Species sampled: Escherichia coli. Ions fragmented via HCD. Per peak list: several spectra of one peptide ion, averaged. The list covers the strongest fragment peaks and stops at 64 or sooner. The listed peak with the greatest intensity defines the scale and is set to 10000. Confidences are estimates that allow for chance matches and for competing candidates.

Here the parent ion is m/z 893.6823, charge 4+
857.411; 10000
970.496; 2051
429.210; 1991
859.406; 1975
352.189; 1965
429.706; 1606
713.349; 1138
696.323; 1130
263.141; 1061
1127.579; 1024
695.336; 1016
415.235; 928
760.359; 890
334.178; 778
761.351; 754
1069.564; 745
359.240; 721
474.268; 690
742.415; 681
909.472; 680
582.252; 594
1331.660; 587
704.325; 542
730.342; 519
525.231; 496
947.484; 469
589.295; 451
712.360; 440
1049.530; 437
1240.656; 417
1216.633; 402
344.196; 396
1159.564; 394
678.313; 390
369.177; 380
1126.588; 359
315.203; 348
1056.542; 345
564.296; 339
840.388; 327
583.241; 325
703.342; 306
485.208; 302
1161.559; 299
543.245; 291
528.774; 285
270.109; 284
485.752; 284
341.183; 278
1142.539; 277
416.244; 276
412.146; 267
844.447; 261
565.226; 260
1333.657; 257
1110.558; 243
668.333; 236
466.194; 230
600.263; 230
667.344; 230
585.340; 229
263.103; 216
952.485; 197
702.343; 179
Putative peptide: EAN(+0.98)NLGIPVFAIVDTN(+0.98)SDPDGVDFVIPGNDDAIR
Est. probability: 55%
Close rivals: EANN(+0.98)LGIPVFAIVDTN(+0.98)SDPDGVDFVIPGNDDAIR, 45%
Too few site-determining ions to place the modification firmly.
Protein: Small ribosomal subunit protein uS2 (rpsB, P0A7V0)
Fragment matches (best match):
ion	m/z
internal DF	263.10
internal PDG	270.11
internal PVF	344.20
y3	359.24
internal PDGV	369.18
b4-H2O	412.15
internal PVFA	415.24
internal PVFA+i	416.24
y8²⁺	429.21
y8²⁺+i	429.71
y4	474.27
y9²⁺	485.75
b5-H2O	525.23
b5	543.25
b6-H2O	582.25
b6-NH3	583.24
y5	589.30
b6	600.26
b7-H2O	695.34
b7-NH3	696.32
y6	703.34
b7	713.35
y7	760.36
y7+i	761.35
y8-NH3	840.39
y8	857.41
b9	909.47
y9-H2O	952.49
y9	970.50
b10	1056.54
y10	1069.56
b11-NH3	1110.56
b11	1127.58
y11	1216.63
b12	1240.66
y12	1331.66